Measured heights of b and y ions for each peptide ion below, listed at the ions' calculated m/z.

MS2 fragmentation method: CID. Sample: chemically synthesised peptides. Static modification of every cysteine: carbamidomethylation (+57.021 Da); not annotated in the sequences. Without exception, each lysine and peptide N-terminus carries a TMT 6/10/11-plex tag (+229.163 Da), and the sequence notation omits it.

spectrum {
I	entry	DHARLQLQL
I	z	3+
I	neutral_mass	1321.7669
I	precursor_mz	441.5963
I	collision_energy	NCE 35
m/e,norm. int.,Ion
132.102,20,y1
241.632,30,b2++
260.160,10,y2
355.201,50,b4++
385.748,20,y6++
421.266,80,y7++
475.772,100,b6++
532.314,360,b7++
596.343,999,b8++
614.387,60,y5
}

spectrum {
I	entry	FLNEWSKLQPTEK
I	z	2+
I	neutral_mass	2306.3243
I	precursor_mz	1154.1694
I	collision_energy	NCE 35
m/e,norm. int.,Ion
376.276,190,y1
377.239,80,b1
490.323,80,b2
505.318,80,y2
604.366,110,b3
606.366,60,y3
651.413,20,y7++
682.392,50,b7++
694.929,50,y8++
703.419,999,y4
733.408,250,b4
738.934,50,b8++
787.969,160,y9++
802.964,160,b9++
831.477,130,y5
851.490,20,b10++
852.490,60,y10++
902.014,40,b11++
909.512,80,y11++
919.488,160,b5
944.561,280,y6
966.054,120,y12++
966.535,220,b12++
1006.520,110,b6
1301.819,140,y7
1363.777,300,b7
1388.851,230,y8
1476.861,380,b8
1574.931,180,y9
1604.920,859,b9
1701.973,10,b10
1703.973,50,y10
1803.021,30,b11
1818.016,70,y11
1931.100,50,y12
1932.063,160,b12
}

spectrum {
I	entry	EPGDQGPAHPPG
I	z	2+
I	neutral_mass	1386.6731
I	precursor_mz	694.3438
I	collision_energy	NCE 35
m/e,norm. int.,Ion
270.145,490,y3
359.213,100,b1
407.204,30,y4
478.241,10,y5
513.287,10,b3
515.241,30,y11++
559.775,460,b9++
575.294,30,y6
608.301,190,b10++
628.314,370,b4
632.315,30,y7
656.828,30,b11++
756.373,40,b5
760.374,130,y8
813.394,50,b6
981.484,200,b8
1029.475,130,y11
1118.543,999,b9
}

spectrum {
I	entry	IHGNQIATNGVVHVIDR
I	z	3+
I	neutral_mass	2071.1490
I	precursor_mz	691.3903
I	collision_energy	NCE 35
m/e,norm. int.,Ion
240.660,30,b2++
269.171,20,b3++
290.146,50,y2
320.182,100,y5++
326.192,140,b4++
343.254,90,b1
369.716,80,y6++
390.222,999,b5++
403.230,140,y3
419.251,30,y7++
446.764,450,b6++
447.761,110,y8++
480.313,140,b2
482.282,460,b7++
502.298,260,y4
504.783,60,y9++
532.806,90,b8++
537.335,70,b3
555.307,80,y10++
589.828,60,b9++
590.825,150,y11++
618.338,500,b10++
639.357,599,y5
647.367,80,y12++
651.378,170,b4
667.873,230,b11++
711.397,10,y13++
717.407,150,b12++
738.426,669,y6
768.418,40,y14++
779.436,180,b5
785.936,410,b13++
796.929,50,y15++
835.470,250,b14++
837.494,100,y7
865.458,90,y16++
892.012,140,b15++
892.520,300,b6
894.516,330,y8
949.526,659,b16++
963.557,140,b7
1008.559,210,y9
1064.605,40,b8
1109.606,290,y10
1178.648,20,b9
1180.643,290,y11
1235.669,10,b10
1293.727,30,y12
1334.738,40,b11
1433.806,40,b12
}

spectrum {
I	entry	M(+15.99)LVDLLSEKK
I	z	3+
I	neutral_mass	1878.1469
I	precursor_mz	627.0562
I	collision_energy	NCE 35
m/e,norm. int.,Ion
367.270,375,y2++
475.308,250,y4++
588.392,999,y6++
589.358,874,b3
645.905,125,y7++
695.440,125,y8++
704.385,375,b4
751.982,250,y9++
752.446,250,b9++
862.576,624,y3
}

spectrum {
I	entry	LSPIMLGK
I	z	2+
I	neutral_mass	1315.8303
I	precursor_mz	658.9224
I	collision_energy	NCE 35
m/e,norm. int.,Ion
343.254,599,b1
376.276,170,y1
430.286,869,b2
433.297,450,y2
444.283,10,y6++
487.799,20,y7++
527.339,30,b3
546.381,350,y3
640.423,220,b4
677.422,210,y4
771.464,240,b5
790.506,50,y5
884.548,210,b6
887.559,999,y6
941.569,100,b7
974.591,779,y7
}

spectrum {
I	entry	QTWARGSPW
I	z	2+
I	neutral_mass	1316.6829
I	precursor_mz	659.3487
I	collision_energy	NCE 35
m/e,norm. int.,Ion
205.097,90,y1
302.150,977,y2
358.229,595,b1
389.182,56,y3
430.214,22,y7++
436.751,696,b5++
459.276,292,b2
465.261,146,b6++
508.777,696,b7++
557.304,449,b8++
602.305,191,y5
673.342,213,y6
716.393,382,b4
859.421,483,y7
872.494,90,b5
929.515,34,b6
960.469,999,y8
1016.547,359,b7
}

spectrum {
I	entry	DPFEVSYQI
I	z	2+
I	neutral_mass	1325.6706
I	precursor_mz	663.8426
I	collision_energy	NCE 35
m/e,norm. int.,Ion
260.160,193,y2
345.197,35,b1
423.224,105,y3
442.250,158,b2
510.256,333,y4
589.318,228,b3
609.324,123,y5
718.361,210,b4
738.367,18,y6
817.429,999,b5
885.435,18,y7
904.461,403,b6
982.488,35,y8
1067.525,648,b7
1195.583,35,b8
}

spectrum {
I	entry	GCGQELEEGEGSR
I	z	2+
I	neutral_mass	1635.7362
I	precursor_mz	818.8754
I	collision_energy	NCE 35
m/e,norm. int.,Ion
262.151,20,y2
287.192,90,b1
319.172,430,y3
447.222,150,b2
448.215,40,y4
504.244,70,b3
505.237,839,y5
632.302,410,b4
634.279,779,y6
761.345,879,b5
763.322,220,y7
874.429,470,b6
876.406,559,y8
1003.472,989,b7
1005.448,190,y9
1132.514,999,b8
1133.507,410,y10
1189.536,170,b9
1190.528,240,y11
1318.578,589,b10
1350.559,100,y12
1375.600,90,b11
1462.632,190,b12
}

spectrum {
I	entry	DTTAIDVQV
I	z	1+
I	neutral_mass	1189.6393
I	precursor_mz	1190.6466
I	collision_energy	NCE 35
m/e,norm. int.,Ion
345.197,10,b1
446.245,20,b2
547.292,70,b3
618.330,180,b4
731.414,240,b5
846.457,999,y8
945.509,549,b7
1073.568,450,b8
}

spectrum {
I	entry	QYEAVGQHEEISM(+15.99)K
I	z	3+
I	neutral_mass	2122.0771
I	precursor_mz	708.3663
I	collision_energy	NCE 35
m/e,norm. int.,Ion
376.276,182,y1
523.311,136,y2
559.789,272,y7++
571.793,500,b8++
610.343,590,y3
636.315,772,b9++
650.335,182,b3
652.329,136,y9++
700.836,454,b10++
721.372,227,b4
723.427,227,y4
737.382,91,y11++
757.378,999,b11++
800.894,227,b12++
801.903,91,y12++
820.440,318,b5
852.470,409,y5
874.412,91,b13++
877.462,136,b6
883.435,91,y13++
981.512,318,y6
1005.520,545,b7
1118.571,45,y7
}